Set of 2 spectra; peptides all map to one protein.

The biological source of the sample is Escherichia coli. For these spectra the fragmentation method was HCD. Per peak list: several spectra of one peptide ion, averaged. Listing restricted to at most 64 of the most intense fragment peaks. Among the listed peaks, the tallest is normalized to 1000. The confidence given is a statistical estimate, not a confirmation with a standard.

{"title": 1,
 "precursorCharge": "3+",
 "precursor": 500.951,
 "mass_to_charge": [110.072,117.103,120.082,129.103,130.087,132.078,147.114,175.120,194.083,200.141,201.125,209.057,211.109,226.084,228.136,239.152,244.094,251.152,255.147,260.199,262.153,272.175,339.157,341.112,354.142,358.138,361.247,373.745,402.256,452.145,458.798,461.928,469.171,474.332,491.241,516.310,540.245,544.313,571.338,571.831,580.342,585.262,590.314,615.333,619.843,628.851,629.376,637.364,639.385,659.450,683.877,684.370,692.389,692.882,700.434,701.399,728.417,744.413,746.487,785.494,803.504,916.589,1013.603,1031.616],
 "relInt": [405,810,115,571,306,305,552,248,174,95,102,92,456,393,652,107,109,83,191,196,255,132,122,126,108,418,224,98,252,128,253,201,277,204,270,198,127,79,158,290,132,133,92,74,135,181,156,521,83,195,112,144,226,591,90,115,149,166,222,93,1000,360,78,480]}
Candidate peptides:
- VQNQDLGSGKLTLK (confidence 99%)
Labelled peaks:
| m/z | ion |
|---|---|
| 129.103 | y1-H2O |
| 130.087 | y1-NH3 |
| 147.114 | y1 |
| 200.141 | a2 |
| 211.109 | b2-NH3 |
| 228.136 | b2 |
| 244.094 | internal-QD |
| 260.199 | y2 |
| 358.138 | internal-NQD |
| 361.247 | y3 |
| 373.745 | y7++ |
| 402.256 | y8++ |
| 458.798 | y9++ |
| 474.332 | y4 |
| 516.310 | y10++ |
| 571.338 | y11-H2O++ |
| 571.831 | y11-NH3++ |
| 580.342 | y11++ |
| 585.262 | b5 |
| 628.851 | y12-NH3++ |
| 637.364 | y12++ |
| 659.450 | y6 |
| 692.389 | y13-H2O++ |
| 692.882 | y13-NH3++ |
| 701.399 | y13++ |
| 746.487 | y7 |
| 785.494 | y8-H2O |
| 803.504 | y8 |
| 916.589 | y9 |
| 1013.603 | y10-H2O |
| 1031.616 | y10 |

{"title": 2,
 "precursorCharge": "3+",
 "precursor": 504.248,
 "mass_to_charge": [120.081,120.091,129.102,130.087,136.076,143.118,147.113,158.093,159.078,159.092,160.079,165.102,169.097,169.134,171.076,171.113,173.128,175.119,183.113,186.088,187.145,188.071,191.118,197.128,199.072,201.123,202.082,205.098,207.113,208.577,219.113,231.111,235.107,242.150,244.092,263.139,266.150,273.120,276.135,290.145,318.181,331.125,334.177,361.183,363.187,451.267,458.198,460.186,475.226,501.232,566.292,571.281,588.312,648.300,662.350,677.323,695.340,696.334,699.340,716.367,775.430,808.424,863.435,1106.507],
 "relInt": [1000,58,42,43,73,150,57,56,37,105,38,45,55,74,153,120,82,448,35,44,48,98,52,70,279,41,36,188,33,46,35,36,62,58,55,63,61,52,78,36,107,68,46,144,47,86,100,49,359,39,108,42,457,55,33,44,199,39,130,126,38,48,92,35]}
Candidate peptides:
- VAFSGGEFQLNADR (confidence 99%)
Labelled peaks:
| m/z | ion |
|---|---|
| 120.081 | imm F |
| 143.118 | a2 |
| 158.093 | y1-NH3 |
| 171.113 | b2 |
| 175.119 | y1 |
| 186.088 | internal-NA |
| 191.118 | internal-AF-CO |
| 202.082 | internal-SGG |
| 207.113 | internal-FS-CO |
| 219.113 | internal-AF |
| 235.107 | internal-FS |
| 242.150 | internal-QL |
| 244.092 | internal-GGE |
| 273.120 | y2-NH3 |
| 276.135 | internal-FQ |
| 290.145 | y2 |
| 318.181 | b3 |
| 331.125 | internal-SGGE |
| 361.183 | y3 |
| 458.198 | y4-NH3 |
| 475.226 | y4 |
| 571.281 | y5-NH3 |
| 588.312 | y5 |
| 648.300 | b7 |
| 699.340 | y6-NH3 |
| 716.367 | y6 |
| 863.435 | y7 |

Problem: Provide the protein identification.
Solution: Protein YdgA (ydgA, P77804).

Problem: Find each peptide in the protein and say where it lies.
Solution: VAFSGGEFQLNADR (171-184), VQNQDLGSGKLTLK (285-298).

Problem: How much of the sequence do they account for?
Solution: Coverage: 28 of 502 residues, 6%.